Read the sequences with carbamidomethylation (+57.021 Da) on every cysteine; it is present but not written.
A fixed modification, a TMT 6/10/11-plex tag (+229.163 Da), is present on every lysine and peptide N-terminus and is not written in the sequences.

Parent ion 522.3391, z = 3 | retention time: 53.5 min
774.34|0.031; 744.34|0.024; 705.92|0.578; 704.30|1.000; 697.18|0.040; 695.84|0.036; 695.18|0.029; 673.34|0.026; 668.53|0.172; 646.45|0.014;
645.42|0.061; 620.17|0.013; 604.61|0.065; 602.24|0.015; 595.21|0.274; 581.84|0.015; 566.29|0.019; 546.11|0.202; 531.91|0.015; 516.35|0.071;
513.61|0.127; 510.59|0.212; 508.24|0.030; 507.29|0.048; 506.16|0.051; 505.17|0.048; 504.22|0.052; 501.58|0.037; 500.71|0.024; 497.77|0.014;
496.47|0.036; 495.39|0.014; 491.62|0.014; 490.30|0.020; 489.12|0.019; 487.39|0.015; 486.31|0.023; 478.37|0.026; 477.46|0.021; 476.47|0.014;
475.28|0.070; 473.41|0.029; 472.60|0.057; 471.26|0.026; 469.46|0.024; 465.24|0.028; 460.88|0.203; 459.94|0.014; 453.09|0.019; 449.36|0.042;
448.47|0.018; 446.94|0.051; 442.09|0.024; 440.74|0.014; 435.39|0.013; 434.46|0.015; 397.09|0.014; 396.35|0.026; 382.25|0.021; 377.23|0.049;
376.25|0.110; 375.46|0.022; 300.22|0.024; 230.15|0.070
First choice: FGKEVAVK
ID confidence: confident
Matched intensity: 26%
Cleavages seen: 4 of 7
Protein match: DNA-dependent protein kinase catalytic subunit (PRKDC, P78527)
Position in protein: 710-717
Taxon: Homo sapiens
Observed mass: 1563.995 Da
Peak annotations:
- y1, 376.25
- b4(2+), 460.88
- y2, 475.28
- y2 isotope, 476.47
- b5(2+), 510.59
- b6(2+), 546.11
- y7(2+) or b7(2+), 595.21
- y4, 645.42
- y4 isotope, 646.45

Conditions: Origin (species): Homo sapiens. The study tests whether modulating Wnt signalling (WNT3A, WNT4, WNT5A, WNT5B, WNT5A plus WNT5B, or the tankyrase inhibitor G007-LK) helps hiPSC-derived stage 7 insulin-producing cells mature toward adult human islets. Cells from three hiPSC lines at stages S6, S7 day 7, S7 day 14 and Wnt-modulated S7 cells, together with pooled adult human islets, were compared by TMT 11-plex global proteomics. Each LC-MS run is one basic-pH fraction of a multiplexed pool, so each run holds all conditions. Experimental condition: run type: fraction series; material: hiPSC-derived pancreatic endocrine cells and adult pancreatic islets (mixed in TMT pool); extract: basic pH reversed-phase peptide fraction. Digestion of the proteins employed trypsin. Instrument and fragmentation method: Orbitrap Fusion, CID. Fragment m/z values are accurate only to about 0.5.